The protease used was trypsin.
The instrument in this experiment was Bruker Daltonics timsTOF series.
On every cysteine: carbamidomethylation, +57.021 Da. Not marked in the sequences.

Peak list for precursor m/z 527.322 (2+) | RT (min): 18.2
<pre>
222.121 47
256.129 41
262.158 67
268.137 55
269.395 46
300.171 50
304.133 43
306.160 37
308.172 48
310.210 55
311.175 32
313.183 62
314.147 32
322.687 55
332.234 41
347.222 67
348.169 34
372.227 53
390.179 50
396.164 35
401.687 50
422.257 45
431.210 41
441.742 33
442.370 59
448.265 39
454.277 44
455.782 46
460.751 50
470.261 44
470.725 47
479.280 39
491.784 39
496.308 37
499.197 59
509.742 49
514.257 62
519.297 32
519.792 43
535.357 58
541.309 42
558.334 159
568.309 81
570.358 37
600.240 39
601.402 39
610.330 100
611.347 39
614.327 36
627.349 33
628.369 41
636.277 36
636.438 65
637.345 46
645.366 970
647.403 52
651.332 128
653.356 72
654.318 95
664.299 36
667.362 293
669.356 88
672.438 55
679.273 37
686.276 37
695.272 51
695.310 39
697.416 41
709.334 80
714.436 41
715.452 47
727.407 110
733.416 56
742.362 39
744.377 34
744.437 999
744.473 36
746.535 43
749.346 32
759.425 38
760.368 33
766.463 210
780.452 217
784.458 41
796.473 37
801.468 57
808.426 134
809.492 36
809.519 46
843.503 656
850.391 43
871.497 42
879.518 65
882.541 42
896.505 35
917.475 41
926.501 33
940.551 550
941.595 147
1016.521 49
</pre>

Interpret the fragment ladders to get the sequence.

Precursor record: m/z 527.322 | charge 2+ | neutral mass 1052.629 Da.

Here is the y series, read from the C-terminus and starting from water plus a proton (19.018):
y? 558.334: +539.316 = residues not identified by this step
y? 645.366: +87.032 = S
y? 744.437: +99.071 = V
y? 843.503: +99.066 = V
y? 940.551: +97.048 = P
From the final y ion to the full peptide (MH+): 113.09 = L/I

Stepping through the b ions from the N-terminus, beginning from a proton (1.007):
b? 310.210: +309.203 = residues not identified by this step
b? 496.308: +186.098 = tentatively W, or S + V, order unknown
b? 879.518: +383.210 = residues not identified by this step
Between the last b ion and the whole peptide (MH+ - H2O): 156.11 = R

So far the sequence reads LPVVS[383.210]R, with masses in place of the unread parts. L is written for L/I.

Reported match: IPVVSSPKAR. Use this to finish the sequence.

The gap of 383.210 is SPKA, calculated 383.217.
Total: 1052.634 Da calculated, 1052.629 Da from the precursor.

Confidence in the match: very high, 99%
Labelled peaks:
| m/z | ion |
|---|---|
| 310.210 | b3 |
| 313.183 | internal SPK |
| 422.257 | y8++ |
| 454.277 | y4-NH3 |
| 470.261 | internal PVVSS |
| 496.308 | b5 |
| 541.309 | y5-NH3 |
| 558.334 | y5 |
| 627.349 | y6-H2O |
| 645.366 | y6 |
| 727.407 | y7-NH3 |
| 744.437 | y7 |
| 843.503 | y8 |
| 879.518 | b9 |
| 940.551 | y9 |